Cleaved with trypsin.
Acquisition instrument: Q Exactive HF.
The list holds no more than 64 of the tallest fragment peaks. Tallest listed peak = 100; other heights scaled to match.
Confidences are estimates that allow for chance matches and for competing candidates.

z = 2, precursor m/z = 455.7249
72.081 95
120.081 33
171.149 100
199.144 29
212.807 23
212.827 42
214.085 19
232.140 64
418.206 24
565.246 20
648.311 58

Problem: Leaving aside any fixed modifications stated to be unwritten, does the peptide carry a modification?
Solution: Yes, oxidation on M4.

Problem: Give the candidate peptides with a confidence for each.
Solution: VVFM[Oxidation]ADGR [near certain, 99%]

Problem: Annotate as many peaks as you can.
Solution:
171.15,a2
72.08,imm V
232.14,y2
648.31,y6-CH4SO
120.08,imm F
199.14,b2
418.21,y4
565.25,y5

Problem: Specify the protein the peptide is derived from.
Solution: ABC-type polar-amino-acid transporter (gluA, A0A4Y4B3Q7, Microbacterium maritypicum), residues 213 to 220; the same sequence is also encoded elsewhere (other genes: 2).

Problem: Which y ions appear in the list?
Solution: y2, y4 and y5.

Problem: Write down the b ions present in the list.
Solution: b2.

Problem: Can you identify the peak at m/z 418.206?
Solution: m/z 418.206 is assigned as y4, that is, the last 4 residues (ADGR), charge 1+.